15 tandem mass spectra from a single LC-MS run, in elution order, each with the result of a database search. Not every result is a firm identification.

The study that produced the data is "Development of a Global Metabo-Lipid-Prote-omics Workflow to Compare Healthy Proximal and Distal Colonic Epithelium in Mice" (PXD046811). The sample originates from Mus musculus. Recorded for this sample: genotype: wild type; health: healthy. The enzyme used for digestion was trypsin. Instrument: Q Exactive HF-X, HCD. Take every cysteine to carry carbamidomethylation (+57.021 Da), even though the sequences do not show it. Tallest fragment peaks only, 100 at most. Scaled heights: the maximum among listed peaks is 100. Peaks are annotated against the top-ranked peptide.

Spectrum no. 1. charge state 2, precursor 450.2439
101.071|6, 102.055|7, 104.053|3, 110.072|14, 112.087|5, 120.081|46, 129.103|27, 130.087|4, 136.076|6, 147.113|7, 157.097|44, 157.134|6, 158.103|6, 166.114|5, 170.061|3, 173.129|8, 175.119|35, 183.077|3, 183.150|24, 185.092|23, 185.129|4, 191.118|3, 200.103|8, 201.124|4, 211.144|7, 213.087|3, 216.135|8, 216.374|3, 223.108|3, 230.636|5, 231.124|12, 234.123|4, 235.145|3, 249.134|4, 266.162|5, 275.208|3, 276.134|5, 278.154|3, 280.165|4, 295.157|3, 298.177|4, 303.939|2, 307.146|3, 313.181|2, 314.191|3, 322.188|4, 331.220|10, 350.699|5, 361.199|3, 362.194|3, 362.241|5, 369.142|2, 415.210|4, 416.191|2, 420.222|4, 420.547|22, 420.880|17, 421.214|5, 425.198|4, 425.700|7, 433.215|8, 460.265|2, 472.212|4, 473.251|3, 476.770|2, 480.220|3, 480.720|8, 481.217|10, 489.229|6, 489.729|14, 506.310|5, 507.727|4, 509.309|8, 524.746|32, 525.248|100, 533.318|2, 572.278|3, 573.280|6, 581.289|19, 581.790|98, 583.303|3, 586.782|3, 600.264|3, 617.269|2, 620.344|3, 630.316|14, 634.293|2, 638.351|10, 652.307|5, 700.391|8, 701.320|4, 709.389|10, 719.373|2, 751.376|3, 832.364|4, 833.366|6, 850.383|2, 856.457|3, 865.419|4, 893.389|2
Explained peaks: nothing assigned
Peptide call: no reliable match

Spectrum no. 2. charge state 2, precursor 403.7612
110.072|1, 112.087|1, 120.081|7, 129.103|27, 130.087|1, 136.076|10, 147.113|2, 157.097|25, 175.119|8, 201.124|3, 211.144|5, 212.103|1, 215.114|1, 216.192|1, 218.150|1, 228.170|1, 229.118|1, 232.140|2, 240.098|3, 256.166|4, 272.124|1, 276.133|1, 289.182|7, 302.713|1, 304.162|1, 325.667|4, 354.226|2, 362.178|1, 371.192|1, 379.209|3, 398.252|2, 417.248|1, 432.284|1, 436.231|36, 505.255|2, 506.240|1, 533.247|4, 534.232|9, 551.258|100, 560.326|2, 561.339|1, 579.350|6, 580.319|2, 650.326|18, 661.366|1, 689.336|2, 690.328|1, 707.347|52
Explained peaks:
- y1, 147.113
- y2, 218.150
- y4, 432.284
- y5, 579.350
- y6^2+, 354.226
- b2, 228.170
- y1-H2O, 129.103
- y1-NH3, 130.087
- y2-NH3, 201.124
- y5-H2O, 561.339
- b2-NH3, 211.144
- F immonium, 120.081
Peptide call: VKFTLAK - 80%

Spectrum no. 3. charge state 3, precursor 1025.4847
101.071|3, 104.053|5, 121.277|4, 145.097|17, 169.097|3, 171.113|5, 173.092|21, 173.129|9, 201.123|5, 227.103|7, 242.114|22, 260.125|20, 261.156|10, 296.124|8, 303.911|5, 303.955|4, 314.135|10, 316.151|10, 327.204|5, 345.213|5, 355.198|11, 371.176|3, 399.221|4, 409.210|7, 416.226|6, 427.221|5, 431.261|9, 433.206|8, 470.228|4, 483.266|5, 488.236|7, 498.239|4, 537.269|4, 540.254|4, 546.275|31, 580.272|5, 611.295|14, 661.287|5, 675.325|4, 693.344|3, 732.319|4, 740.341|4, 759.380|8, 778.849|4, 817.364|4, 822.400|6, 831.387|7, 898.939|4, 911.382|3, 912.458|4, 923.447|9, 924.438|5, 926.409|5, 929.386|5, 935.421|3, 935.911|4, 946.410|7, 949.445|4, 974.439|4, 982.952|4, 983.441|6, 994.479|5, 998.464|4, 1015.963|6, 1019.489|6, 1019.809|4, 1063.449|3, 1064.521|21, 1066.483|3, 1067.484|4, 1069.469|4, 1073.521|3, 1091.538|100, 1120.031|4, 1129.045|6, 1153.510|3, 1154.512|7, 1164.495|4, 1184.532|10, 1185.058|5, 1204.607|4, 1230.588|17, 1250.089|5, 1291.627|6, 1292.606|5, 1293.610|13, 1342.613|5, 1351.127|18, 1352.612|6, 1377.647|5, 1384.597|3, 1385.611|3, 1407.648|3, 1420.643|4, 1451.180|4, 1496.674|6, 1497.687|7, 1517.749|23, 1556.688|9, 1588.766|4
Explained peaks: nothing assigned
Peptide call: no peptide assigned
A peptide near this m/z would explain some peaks: TASIDSNQEPYAHAAPESIPATFEDAVNK, 3+, precursor 1025.15. Ions: b2 173.092, b3 260.125, y2 261.156, y4 431.261, b5 488.236, b8 817.364, y7 822.400, y8 923.447, b9 946.410, y9 994.479, y10 1091.538, y14 1517.749, b15 1556.688

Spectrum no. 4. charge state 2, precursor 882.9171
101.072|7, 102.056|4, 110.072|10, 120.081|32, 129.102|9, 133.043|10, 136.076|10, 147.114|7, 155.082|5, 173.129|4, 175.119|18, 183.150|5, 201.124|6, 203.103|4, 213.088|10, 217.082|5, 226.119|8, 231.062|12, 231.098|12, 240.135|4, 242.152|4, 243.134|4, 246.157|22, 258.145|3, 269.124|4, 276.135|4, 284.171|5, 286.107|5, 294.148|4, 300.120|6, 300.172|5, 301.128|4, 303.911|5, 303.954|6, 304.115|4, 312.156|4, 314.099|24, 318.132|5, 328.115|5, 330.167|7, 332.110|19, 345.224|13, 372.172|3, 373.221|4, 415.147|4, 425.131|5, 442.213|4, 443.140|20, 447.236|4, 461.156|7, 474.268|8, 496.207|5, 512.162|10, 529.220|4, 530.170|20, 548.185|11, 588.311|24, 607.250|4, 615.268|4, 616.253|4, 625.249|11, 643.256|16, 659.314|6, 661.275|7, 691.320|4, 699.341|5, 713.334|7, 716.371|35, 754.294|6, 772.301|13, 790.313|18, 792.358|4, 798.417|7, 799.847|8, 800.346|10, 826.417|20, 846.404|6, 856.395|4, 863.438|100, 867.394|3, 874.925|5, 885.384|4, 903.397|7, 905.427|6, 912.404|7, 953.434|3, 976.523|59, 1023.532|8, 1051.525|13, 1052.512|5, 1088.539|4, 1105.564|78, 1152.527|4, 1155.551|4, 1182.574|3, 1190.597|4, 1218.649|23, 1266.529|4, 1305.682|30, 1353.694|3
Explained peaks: nothing assigned
Peptide call: unknown

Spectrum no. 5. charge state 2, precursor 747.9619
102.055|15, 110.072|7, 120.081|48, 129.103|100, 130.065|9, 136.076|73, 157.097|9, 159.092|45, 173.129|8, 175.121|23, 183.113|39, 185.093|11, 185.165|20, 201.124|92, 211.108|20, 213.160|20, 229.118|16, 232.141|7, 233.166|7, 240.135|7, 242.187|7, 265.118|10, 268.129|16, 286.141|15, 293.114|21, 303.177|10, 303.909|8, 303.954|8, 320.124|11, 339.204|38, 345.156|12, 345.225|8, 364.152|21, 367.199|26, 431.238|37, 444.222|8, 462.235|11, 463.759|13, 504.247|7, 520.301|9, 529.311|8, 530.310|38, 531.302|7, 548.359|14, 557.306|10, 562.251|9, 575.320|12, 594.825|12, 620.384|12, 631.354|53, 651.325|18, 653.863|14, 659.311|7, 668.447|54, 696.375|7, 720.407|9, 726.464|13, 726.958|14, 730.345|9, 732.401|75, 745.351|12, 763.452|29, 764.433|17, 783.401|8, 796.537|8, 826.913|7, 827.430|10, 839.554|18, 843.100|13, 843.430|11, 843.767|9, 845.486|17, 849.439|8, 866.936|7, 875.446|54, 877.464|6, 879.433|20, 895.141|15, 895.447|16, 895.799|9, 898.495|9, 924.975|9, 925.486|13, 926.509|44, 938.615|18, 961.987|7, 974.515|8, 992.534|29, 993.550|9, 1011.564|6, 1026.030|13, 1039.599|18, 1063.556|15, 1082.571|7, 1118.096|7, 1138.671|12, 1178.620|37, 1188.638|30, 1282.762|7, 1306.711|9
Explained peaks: nothing assigned
Peptide call: none found
A peptide near this m/z would explain some peaks: IRLPPGEYIVVPSTFEPNKEGDFLLR, 4+, precursor 747.41. Ions: y1 175.121, y4 548.359, y6 720.407, b8 926.509, b9 1039.599, y10 1188.638

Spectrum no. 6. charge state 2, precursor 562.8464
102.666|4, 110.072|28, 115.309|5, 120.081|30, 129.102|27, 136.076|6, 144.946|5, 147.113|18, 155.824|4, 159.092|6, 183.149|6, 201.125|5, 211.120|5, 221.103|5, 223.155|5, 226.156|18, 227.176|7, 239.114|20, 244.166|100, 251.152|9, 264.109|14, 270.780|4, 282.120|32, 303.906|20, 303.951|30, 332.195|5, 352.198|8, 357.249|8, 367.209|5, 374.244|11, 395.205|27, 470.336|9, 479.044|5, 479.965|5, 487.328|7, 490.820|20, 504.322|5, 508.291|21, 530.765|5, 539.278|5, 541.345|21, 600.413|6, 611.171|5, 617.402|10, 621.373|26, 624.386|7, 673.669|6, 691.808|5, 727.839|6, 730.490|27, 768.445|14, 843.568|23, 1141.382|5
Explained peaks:
- y1, 147.113
- y2, 244.166
- y3, 357.249
- b2, 227.176
- b7, 768.445
- y1-H2O, 129.102
- y2-H2O, 226.156
- W immonium, 159.092
Peptide call: LLLANWGLPK - 65%

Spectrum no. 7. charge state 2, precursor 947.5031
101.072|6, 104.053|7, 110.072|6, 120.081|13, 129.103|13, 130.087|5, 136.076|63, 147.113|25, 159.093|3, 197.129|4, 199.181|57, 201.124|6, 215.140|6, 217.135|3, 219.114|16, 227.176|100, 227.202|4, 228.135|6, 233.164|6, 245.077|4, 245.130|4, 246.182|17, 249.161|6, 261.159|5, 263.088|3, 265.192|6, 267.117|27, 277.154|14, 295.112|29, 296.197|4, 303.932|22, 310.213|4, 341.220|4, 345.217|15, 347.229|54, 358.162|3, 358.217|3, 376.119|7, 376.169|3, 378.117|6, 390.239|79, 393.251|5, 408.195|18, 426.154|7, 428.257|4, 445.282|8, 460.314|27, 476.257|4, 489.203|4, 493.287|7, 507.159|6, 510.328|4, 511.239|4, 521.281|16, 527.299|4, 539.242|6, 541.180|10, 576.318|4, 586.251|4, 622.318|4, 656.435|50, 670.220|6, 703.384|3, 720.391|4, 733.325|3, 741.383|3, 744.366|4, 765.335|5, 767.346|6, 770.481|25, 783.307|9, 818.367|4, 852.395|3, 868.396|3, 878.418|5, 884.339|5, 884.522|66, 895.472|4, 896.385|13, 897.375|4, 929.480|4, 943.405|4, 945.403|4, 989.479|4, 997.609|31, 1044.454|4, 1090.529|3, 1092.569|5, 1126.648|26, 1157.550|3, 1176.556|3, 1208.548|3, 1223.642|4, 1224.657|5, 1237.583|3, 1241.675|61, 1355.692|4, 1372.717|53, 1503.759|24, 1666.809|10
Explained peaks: nothing assigned
Peptide call: no peptide assigned

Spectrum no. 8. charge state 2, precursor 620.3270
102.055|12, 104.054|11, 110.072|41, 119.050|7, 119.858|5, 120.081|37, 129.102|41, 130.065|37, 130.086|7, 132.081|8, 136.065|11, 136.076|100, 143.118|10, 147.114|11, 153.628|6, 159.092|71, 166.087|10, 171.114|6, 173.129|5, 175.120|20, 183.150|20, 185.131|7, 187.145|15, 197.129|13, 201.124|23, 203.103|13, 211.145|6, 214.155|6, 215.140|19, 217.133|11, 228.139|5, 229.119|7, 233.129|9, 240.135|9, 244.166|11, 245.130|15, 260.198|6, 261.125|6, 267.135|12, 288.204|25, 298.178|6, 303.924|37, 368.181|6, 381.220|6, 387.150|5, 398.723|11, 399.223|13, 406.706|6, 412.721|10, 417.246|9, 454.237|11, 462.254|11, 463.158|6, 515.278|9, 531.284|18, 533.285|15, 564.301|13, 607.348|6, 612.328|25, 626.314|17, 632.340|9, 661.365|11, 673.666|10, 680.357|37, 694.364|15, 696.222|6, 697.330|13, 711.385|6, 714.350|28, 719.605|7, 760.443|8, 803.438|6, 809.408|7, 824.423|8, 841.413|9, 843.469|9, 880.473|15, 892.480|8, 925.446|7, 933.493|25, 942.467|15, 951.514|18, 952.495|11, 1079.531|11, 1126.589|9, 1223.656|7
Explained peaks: nothing assigned
Peptide call: unknown

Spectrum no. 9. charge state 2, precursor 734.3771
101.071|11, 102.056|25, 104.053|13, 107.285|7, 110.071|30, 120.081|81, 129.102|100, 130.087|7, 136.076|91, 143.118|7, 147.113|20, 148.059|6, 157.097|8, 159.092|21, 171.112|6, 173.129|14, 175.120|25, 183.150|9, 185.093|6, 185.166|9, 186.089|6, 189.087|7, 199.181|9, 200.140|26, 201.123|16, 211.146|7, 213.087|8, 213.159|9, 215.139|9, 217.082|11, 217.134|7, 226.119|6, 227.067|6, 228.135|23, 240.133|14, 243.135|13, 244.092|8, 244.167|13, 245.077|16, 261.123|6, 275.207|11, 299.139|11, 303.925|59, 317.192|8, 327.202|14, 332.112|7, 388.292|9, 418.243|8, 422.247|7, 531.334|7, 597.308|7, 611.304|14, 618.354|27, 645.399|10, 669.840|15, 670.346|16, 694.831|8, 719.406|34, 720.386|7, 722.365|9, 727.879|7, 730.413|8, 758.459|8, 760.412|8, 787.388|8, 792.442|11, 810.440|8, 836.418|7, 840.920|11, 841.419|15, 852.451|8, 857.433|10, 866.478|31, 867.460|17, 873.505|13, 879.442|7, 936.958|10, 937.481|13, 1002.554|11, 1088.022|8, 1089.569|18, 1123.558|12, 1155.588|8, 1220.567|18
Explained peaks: nothing assigned
Peptide call: unidentified

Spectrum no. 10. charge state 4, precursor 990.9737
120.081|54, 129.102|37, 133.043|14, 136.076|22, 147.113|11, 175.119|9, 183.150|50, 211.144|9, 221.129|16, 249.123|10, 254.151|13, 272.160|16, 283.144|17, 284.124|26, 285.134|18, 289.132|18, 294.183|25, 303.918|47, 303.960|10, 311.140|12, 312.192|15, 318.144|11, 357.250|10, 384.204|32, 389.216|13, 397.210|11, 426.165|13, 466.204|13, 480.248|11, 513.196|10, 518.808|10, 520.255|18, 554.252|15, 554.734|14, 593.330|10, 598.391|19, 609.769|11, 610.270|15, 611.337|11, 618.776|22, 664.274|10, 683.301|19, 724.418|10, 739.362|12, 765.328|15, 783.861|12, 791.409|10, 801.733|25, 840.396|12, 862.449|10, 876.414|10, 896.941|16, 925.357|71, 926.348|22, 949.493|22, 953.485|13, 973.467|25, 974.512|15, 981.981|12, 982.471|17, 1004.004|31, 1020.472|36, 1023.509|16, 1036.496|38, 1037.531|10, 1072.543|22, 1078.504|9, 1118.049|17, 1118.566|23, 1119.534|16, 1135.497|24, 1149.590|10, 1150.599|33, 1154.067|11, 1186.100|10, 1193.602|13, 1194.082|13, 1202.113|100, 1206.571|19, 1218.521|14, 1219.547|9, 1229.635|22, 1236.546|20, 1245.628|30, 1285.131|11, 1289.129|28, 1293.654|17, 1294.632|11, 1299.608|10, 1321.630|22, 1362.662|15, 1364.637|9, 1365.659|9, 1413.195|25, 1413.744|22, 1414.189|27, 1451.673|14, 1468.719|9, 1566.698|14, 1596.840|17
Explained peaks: nothing assigned
Peptide call: no peptide assigned

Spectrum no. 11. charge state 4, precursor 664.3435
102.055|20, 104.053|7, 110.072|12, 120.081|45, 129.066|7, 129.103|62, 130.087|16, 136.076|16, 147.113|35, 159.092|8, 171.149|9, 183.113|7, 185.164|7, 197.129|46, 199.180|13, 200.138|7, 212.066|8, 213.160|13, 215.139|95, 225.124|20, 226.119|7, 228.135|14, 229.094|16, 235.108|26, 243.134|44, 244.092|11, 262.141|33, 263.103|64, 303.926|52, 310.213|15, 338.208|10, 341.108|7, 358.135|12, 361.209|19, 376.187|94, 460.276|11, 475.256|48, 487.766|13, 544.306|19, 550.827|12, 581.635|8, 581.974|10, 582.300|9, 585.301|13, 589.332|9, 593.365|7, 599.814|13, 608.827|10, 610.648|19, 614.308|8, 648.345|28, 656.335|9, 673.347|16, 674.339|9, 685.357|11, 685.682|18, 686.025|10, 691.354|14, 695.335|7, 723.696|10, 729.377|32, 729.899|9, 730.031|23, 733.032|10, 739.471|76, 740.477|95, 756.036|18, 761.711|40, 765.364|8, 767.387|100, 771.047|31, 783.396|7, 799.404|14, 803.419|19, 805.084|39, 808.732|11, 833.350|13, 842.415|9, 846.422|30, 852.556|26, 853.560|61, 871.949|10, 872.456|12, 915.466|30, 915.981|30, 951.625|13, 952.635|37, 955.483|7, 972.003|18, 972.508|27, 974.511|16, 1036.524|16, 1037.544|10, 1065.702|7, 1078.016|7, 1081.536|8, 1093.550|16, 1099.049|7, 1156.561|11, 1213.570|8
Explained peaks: nothing assigned
Peptide call: unknown
A peptide near this m/z would explain some peaks: DFLVIPSPVLVK, 2+, precursor 663.91. Ions: y1 147.113, b2 263.103, b3 376.187, b4 475.256, y7 739.471, y8 852.556, y9 951.625

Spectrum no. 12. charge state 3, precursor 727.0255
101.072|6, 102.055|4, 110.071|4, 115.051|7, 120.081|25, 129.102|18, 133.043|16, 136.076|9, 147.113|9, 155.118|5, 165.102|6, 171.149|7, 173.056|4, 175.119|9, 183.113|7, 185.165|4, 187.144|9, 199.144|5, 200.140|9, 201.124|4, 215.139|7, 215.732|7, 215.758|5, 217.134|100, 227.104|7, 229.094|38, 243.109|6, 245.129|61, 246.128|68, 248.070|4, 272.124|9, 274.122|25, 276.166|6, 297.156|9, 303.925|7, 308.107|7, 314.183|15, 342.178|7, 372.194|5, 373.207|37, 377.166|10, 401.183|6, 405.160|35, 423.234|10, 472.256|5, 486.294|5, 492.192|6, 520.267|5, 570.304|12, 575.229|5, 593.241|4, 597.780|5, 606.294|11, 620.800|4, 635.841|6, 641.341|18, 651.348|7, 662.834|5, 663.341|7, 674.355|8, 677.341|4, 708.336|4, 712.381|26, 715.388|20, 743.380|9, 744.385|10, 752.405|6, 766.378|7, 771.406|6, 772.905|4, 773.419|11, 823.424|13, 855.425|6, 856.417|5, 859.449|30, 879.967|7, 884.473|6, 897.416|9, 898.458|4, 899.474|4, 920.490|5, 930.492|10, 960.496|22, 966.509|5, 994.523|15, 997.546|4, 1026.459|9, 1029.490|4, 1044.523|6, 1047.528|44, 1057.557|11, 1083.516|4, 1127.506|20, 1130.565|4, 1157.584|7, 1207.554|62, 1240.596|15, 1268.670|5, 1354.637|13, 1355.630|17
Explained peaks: nothing assigned
Peptide call: no reliable match
A peptide near this m/z would explain some peaks: GGNIGDGGGAADRVINQILTEMDGMSTKK, 4+, precursor 727.11. Ions: b2 115.051, y1 147.113, b3 229.094, b4 342.178, y6 651.348, y7 766.378, y8 897.416, y9 1026.459, y10 1127.506, y11 1240.596

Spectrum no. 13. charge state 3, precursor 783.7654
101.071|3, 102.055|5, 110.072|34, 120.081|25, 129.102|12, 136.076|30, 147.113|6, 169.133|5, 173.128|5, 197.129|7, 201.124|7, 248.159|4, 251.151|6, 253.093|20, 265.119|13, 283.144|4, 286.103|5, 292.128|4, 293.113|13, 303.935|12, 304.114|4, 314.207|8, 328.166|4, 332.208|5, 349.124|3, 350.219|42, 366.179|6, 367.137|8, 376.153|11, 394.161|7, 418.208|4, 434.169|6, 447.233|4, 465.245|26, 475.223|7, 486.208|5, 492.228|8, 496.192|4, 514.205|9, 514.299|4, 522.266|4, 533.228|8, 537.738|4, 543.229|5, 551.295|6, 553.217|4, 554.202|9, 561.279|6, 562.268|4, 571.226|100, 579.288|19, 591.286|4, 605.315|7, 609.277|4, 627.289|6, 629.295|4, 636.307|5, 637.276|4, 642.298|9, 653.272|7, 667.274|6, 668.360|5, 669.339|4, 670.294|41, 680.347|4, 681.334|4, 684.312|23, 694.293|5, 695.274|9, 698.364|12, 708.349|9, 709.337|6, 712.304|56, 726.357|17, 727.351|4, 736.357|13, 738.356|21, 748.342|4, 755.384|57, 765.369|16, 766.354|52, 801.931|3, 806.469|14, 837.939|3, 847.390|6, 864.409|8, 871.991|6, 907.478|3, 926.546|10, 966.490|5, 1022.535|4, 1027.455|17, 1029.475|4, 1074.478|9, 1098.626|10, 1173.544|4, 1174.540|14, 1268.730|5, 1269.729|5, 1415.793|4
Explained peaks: nothing assigned
Peptide call: unassigned
A peptide near this m/z would explain some peaks: VKDMEDLENVFYQMIDETK, 3+, precursor 783.03. Ions: y1 147.113, y2 248.159, y4 492.228, y5 605.315, y6 736.357, y7 864.409, b9 1074.478, b10 1173.544, y9 1174.540

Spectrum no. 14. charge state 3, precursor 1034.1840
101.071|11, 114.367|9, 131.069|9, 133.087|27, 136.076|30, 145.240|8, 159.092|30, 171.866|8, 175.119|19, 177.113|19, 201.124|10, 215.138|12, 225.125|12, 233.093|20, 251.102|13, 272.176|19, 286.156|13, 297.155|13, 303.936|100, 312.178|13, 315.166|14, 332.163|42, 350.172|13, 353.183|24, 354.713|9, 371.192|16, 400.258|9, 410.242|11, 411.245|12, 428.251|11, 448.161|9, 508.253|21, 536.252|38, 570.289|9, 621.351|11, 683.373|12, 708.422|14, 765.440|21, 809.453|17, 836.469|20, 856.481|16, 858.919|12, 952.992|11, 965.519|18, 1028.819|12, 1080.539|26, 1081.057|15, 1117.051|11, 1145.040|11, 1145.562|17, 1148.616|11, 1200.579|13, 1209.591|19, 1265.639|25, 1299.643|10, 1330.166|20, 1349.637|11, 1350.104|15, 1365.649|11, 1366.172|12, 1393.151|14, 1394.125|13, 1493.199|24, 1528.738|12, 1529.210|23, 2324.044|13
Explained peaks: nothing assigned
Peptide call: not identified

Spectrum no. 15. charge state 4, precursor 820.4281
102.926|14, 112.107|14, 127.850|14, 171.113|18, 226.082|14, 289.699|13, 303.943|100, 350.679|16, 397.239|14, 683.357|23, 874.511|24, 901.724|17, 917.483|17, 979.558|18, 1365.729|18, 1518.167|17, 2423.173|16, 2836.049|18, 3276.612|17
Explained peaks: nothing assigned
Peptide call: no peptide assigned